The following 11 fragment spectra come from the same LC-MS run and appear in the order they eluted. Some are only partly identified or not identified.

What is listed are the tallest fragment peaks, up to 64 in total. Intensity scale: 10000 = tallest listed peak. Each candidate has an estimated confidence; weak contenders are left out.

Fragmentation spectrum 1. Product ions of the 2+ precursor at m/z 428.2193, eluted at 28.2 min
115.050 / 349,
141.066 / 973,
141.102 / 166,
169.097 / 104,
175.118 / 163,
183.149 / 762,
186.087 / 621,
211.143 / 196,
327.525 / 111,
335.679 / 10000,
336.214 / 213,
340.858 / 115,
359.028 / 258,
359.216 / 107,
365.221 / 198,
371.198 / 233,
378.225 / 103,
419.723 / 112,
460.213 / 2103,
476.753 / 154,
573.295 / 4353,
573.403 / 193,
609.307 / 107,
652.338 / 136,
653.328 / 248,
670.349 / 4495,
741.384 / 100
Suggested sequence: GGAPLD[Dehydrated]TSR (0.40); GGAPLDT[Dehydrated]SR (0.30); GGAPLDTS[Dehydrated]R (0.20)
The peaks do not settle the modification site.
Peak identities under the best match:
175.118	y1
460.213	y4
573.295	y5
670.349	y6
335.679	y6^2
741.384	y7
371.198	y7^2
115.050	b2
186.087	b3
652.338	y6-18
653.328	y6-17
141.102	AP-28 internal
169.097	AP internal
183.149	PL-28 internal
211.143	PL internal

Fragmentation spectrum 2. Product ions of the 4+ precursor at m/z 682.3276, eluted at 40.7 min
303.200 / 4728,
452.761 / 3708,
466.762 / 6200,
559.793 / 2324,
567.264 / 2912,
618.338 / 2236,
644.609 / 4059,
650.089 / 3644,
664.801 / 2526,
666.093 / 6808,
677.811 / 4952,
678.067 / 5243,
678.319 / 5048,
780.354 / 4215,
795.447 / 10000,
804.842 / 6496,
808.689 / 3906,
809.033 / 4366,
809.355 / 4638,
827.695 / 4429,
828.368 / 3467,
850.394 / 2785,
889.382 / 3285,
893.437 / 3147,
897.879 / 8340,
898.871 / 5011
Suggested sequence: LRQFHLHWGSSD[Dehydrated]DHGSEHTVDGVK (0.10); LRQFHLHWGSSDD[Dehydrated]HGSEHTVDGVK (0.10); LRQFHLHWGS[Dehydrated]SDDHGSEHTVDGVK (0.05); LRQFHLHWGSS[Dehydrated]DDHGSEHTVDGVK (0.05)
The peaks do not settle the modification site.
Peak identities under the best match:
303.200	y3
618.338	y6
804.842	y16^2
897.879	y17^2
644.609	y18^3
795.447	b6
466.762	b7^2
559.793	b8^2
808.689	b21^3
827.695	b22^3
889.382	y17-17^2
677.811	precursor-18^4
678.067	precursor-17^4
678.319	precursor-17^4+i

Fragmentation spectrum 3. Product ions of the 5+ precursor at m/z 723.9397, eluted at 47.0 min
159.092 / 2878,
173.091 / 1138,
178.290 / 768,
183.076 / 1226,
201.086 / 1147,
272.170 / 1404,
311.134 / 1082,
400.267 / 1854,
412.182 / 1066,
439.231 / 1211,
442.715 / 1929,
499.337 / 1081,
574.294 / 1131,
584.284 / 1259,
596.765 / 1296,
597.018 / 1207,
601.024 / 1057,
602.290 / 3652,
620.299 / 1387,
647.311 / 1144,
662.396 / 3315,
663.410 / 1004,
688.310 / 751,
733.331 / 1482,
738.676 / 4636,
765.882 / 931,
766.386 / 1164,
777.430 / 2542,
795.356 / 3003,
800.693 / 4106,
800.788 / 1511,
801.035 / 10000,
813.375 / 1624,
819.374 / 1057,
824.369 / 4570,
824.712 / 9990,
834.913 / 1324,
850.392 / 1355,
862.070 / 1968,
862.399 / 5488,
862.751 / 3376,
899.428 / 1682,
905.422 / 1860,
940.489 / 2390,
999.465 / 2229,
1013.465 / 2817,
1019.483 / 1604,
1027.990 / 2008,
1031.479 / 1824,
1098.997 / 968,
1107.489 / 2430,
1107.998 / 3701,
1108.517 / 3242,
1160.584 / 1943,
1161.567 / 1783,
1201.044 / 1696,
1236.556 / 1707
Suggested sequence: EAQKYPNAELAWC[Carbamidomethyl]QEEHKN[Deamidated]QGYYDYVKPR (0.50); EAQKYPNAELAWC[Carbamidomethyl]QEEHKNQ[Deamidated]GYYDYVKPR (0.45)
The peaks do not settle the modification site.
Peak identities under the best match:
272.170	y2
400.267	y3
499.337	y4
662.396	y5
777.430	y6
940.489	y7
1160.584	y9
766.386	y12^2
834.913	y13^2
899.428	y14^2
1027.990	y16^2
1107.998	y17^2
1201.044	y18^2
801.035	y18^3
1236.556	y19^2
824.712	y19^3
862.399	y20^3
905.422	y21^3
999.465	y24^3
201.086	b2
620.299	b5
1031.479	b9
819.374	b20^3
1019.483	y16-17^2
1098.997	y17-18^2
183.076	b2-18
311.134	b3-18
439.231	b4-18
602.290	b5-18
813.375	b7-18
442.715	b8-18^2
1013.465	b9-18
173.091	a2
412.182	PNAE internal
159.092	imm(W)

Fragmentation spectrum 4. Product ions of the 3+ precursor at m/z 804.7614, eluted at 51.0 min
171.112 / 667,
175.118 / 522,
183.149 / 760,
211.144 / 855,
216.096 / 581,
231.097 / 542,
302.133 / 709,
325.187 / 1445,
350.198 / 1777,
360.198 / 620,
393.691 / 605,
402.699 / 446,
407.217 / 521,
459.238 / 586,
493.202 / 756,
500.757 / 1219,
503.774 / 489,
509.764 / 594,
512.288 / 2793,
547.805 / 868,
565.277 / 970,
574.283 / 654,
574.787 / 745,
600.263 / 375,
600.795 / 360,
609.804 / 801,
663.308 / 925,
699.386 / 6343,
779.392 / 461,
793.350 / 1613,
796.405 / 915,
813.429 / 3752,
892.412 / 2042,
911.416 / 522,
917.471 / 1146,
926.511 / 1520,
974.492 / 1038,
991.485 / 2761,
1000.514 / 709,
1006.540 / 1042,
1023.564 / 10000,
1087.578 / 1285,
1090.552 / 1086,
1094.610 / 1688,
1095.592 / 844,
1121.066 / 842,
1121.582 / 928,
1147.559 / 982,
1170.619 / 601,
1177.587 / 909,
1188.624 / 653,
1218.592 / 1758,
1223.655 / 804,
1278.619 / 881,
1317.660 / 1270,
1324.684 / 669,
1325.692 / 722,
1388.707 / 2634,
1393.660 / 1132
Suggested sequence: VAPEEHPTLLTEAPLNPK[GG]ANR isolated at M+1 (0.99)
Peak identities:
175.118	y1
360.198	y3
699.386	y5
350.198	y5^2
813.429	y6
407.217	y6^2
926.511	y7
1023.564	y8
512.288	y8^2
1094.610	y9
547.805	y9^2
1223.655	y10
1324.684	y11
1121.066	y19^2
171.112	b2
663.308	b6
974.492	b9
1087.578	b10
1188.624	b11
1317.660	b12
1388.707	b13
796.405	y6-17
1006.540	y8-17
503.774	y8-17^2
1170.619	b11-18
183.149	PL-28 internal
211.144	PL internal
231.097	TE internal
302.133	TEA internal
325.187	PLN internal
493.202	PEEH internal
1325.692	y11+i

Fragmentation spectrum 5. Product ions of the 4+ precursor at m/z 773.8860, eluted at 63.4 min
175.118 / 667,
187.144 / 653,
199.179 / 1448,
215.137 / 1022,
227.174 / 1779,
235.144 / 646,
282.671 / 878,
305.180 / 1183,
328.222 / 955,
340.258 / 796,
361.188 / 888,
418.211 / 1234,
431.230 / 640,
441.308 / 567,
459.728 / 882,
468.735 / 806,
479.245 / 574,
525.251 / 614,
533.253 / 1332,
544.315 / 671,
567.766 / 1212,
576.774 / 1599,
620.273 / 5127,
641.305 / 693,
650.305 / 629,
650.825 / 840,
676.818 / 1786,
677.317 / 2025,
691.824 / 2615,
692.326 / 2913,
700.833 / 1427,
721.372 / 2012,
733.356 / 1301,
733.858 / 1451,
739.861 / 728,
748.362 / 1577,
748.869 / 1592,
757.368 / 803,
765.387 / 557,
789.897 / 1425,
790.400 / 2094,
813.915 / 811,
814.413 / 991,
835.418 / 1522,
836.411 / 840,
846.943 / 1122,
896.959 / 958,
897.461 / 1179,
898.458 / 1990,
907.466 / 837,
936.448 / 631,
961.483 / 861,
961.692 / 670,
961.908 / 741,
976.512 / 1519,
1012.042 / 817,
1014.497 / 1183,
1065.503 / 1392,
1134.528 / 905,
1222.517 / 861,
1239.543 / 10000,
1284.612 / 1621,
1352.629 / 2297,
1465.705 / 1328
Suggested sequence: HRANIENTESFTLLIIPEC[Carbamidomethyl]NRYDTGK isolated at M+1 (0.99)
Peak identities:
305.180	y3
1239.543	y10
620.273	y10^2
1352.629	y11
676.818	y11^2
1465.705	y12
733.356	y12^2
789.897	y13^2
896.959	y15^2
479.245	b4
721.372	b6
361.188	b6^2
835.418	b7
418.211	b7^2
936.448	b8
468.735	b8^2
1065.503	b9
533.253	b9^2
576.774	b10^2
650.305	b11^2
700.833	b12^2
757.368	b13^2
813.915	b14^2
1222.517	y10-17
961.483	y16-18^2
459.728	b8-18^2
1134.528	b10-18
567.766	b10-18^2
641.305	b11-18^2
691.824	b12-18^2
692.326	b12-17^2
748.362	b13-18^2
748.869	b13-17^2
187.144	TL-28 internal
199.179	LL-28 internal
215.137	TL internal
227.174	LL internal
328.222	TLL internal
340.258	LLI internal
441.308	TLLI internal
677.317	y11^2+i
733.858	y12^2+i
790.400	y13^2+i
814.413	b14^2+i
897.461	y15^2+i

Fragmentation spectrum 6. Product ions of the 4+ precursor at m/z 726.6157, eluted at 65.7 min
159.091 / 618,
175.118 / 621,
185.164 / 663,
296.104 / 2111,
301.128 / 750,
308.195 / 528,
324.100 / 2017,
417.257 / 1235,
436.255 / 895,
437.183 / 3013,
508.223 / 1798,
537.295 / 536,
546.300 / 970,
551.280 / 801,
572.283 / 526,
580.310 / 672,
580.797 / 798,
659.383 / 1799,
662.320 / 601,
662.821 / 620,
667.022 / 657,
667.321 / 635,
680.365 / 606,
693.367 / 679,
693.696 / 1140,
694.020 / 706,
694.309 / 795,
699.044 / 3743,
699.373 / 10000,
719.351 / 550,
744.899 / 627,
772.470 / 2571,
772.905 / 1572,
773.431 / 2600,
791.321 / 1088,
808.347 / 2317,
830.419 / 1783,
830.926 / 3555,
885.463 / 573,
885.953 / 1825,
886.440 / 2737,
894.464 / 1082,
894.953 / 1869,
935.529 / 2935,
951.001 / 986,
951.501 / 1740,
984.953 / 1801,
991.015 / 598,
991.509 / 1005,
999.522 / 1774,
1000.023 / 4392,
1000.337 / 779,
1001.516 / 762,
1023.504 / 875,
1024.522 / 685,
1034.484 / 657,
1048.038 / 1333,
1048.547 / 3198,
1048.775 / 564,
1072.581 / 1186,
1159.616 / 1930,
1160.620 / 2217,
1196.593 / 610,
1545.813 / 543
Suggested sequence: C[Carbamidomethyl]YLAWNPPLQDGGASISHYIIEK[GG]R isolated at M+1 (0.99)
Peak identities:
175.118	y1
417.257	y2
546.300	y3
659.383	y4
772.470	y5
935.529	y6
1072.581	y7
1159.616	y8
580.310	y8^2
680.365	y10^2
772.905	y13^2
830.419	y14^2
894.464	y15^2
951.001	y16^2
999.522	y17^2
1048.038	y18^2
699.044	y18^3
324.100	b2
437.183	b3
508.223	b4
694.309	b5
808.347	b6
885.463	y15-18^2
885.953	y15-17^2
991.015	y17-17^2
791.321	b6-17
296.104	a2
301.128	WN internal
308.195	PPL internal
436.255	PPLQ internal
551.280	PPLQD internal
159.091	imm(W)
699.373	y18^3+i
830.926	y14^2+i
951.501	y16^2+i
991.509	y17-17^2+i
1000.023	y17^2+i
1048.547	y18^2+i
1160.620	y8+i

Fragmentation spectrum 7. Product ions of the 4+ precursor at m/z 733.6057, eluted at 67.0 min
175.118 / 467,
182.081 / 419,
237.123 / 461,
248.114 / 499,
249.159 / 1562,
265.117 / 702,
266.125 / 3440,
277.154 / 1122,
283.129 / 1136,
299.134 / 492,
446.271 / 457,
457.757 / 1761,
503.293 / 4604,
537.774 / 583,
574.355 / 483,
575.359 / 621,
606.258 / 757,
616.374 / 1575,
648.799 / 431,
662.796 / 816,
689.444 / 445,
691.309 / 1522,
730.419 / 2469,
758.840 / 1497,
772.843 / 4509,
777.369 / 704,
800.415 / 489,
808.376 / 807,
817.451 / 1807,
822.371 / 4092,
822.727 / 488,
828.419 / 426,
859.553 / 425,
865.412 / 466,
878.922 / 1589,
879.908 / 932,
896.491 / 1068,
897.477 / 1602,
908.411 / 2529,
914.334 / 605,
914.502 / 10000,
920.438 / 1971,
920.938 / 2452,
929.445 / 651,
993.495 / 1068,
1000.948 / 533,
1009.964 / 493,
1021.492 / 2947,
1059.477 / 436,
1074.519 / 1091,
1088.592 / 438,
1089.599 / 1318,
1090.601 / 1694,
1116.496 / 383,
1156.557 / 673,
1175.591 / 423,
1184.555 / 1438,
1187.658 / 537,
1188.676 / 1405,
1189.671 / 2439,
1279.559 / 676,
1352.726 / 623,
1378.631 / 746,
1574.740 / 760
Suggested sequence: AGHPFMW[Trp->Kynurenin]NEHLGYVLTC[Carbamidomethyl]PSNLGTGLR (0.80)
Peak identities:
175.118	y1
446.271	y4
503.293	y5
616.374	y6
730.419	y7
817.451	y8
914.502	y9
457.757	y9^2
1074.519	y10
537.774	y10^2
1175.591	y11
266.125	b3
606.258	b10^2
662.796	b11^2
691.309	b12^2
772.843	b13^2
822.371	b14^2
878.922	b15^2
929.445	b16^2
800.415	y8-17
896.491	y9-18
897.477	y9-17
248.114	b3-18
920.438	b16-18^2
920.938	b16-17^2
1000.948	b17-17^2
299.134	PSN internal

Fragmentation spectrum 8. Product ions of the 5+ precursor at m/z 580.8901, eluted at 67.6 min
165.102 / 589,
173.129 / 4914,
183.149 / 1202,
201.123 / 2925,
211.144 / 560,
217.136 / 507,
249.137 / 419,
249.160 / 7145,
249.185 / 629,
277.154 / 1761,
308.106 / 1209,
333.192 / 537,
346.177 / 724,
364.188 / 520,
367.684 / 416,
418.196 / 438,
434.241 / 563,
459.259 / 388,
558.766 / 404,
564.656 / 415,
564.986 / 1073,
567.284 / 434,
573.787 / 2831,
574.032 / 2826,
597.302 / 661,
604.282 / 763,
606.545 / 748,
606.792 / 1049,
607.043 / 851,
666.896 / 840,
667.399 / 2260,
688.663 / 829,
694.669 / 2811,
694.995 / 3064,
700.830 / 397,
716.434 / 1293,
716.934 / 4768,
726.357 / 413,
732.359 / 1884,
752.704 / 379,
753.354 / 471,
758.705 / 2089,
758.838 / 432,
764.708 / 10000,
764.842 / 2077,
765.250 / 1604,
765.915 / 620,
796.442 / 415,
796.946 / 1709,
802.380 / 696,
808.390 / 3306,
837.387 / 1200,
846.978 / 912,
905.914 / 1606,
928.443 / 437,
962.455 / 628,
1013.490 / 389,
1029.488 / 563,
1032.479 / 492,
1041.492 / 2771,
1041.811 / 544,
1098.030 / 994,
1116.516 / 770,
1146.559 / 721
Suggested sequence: YLSIMPLGTIHC[Carbamidomethyl]IFHSTGHHYTWK isolated at M+1 (0.99)
Peak identities:
333.192	y2
434.241	y3
597.302	y4
367.684	y5^2
928.443	y7
1029.488	y8
1116.516	y9
558.766	y9^2
700.830	y11^2
837.387	y13^2
905.914	y14^2
604.282	y14^3
962.455	y15^2
1041.492	y17^2
694.669	y17^3
1098.030	y18^2
732.359	y18^3
1146.559	y19^2
764.708	y19^3
808.390	y20^3
277.154	b2
364.188	b3
1032.479	y17-18^2
346.177	b3-18
459.259	b4-18
249.160	a2
173.129	LS-28 internal
183.149	PL-28 internal
201.123	LS internal
211.144	PL internal

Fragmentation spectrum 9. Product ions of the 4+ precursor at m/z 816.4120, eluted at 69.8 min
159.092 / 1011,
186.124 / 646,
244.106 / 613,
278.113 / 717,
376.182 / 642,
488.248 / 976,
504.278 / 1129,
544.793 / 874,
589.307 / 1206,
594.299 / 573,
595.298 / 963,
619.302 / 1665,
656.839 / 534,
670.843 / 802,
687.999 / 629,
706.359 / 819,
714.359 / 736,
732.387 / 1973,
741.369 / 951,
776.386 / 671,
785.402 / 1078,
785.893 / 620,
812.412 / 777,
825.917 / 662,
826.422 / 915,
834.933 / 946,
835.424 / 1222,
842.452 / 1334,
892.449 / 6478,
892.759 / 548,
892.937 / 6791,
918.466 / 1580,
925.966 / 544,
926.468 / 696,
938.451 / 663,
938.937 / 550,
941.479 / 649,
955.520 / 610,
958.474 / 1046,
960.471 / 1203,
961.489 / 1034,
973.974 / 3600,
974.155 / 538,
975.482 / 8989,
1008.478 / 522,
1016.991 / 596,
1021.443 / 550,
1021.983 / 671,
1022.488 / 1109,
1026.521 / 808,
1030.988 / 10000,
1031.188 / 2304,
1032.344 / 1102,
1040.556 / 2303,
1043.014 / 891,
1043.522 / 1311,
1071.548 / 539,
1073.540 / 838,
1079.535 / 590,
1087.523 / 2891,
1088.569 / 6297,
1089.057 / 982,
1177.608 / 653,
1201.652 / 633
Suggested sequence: GKAEAHFSLVHYAGTVDYNIIGWLDK[GG]N[Deamidated]K isolated at M+1 (0.90)
Peak identities:
504.278	y3
619.302	y4
732.387	y5
918.466	y6
975.482	y7
488.248	y7^2
1088.569	y8
544.793	y8^2
1201.652	y9
925.966	y15^2
961.489	y16^2
1043.014	y17^2
186.124	b2
594.299	b6
741.369	b7
941.479	b9
1040.556	b10
1177.608	b11
589.307	b11^2
670.843	b12^2
706.359	b13^2
785.402	b15^2
834.933	b16^2
892.449	b17^2
595.298	b17^3
973.974	b18^2
1030.988	b19^2
1087.523	b20^2
958.474	y7-17
1071.548	y8-17
776.386	b15-18^2
825.917	b16-18^2
826.422	b16-17^2
1021.983	b19-18^2
1022.488	b19-17^2
244.106	GW internal
278.113	YN internal
159.092	imm(W)
926.468	y15^2+i
1043.522	y17^2+i

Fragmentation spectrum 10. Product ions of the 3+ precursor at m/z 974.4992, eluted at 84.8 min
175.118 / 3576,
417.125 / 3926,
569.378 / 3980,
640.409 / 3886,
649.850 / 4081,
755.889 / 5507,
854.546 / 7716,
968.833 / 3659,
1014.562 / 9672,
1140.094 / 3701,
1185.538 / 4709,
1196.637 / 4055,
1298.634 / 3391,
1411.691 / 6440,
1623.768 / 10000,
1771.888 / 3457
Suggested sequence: C[Pyro-carbamidomethyl]MAALISSRPDLLPDFHC[Carbamidomethyl]TLAPALIR (0.35)
Peak identities:
175.118	y1
569.378	y5
640.409	y6
854.546	y8
1014.562	y9
649.850	y11^2
755.889	y13^2
1140.094	y20^2
1196.637	y21^2
417.125	b4
1185.538	b11
1298.634	b12
1411.691	b13
1623.768	b15
968.833	precursor-17^3

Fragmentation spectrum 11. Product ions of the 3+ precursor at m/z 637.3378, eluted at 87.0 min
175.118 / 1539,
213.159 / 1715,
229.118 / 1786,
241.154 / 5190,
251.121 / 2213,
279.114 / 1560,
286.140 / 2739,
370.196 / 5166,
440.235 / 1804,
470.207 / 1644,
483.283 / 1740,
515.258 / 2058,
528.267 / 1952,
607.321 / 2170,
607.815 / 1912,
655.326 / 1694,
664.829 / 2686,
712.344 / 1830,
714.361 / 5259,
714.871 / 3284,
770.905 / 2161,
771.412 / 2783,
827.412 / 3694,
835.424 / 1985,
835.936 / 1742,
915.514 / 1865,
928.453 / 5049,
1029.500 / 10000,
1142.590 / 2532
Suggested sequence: [Formyl]-IVEIVDAITTTAQSHQR (0.85)
Peak identities:
175.118	y1
440.235	y3
655.326	y5
827.412	y7
928.453	y8
1029.500	y9
515.258	y9^2
1142.590	y10
607.321	y11^2
664.829	y12^2
714.361	y13^2
770.905	y14^2
835.424	y15^2
241.154	b2
370.196	b3
483.283	b4
213.159	a2
229.118	VE internal
286.140	VDA internal
771.412	y14^2+i

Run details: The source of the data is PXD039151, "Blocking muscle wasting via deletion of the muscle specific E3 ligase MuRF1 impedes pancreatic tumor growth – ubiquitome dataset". The analysed material came from Mus musculus. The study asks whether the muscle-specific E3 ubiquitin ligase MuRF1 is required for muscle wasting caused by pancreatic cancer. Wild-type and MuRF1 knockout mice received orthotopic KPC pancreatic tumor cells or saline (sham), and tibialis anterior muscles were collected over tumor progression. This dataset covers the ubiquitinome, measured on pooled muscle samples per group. Sample conditions: material: tibialis anterior muscle (pooled); extract: diGly (K-ε-GG) ubiquitin remnant peptide enrichment. The proteins were cleaved with trypsin. Data were collected with HCD fragmentation on Orbitrap Fusion Lumos.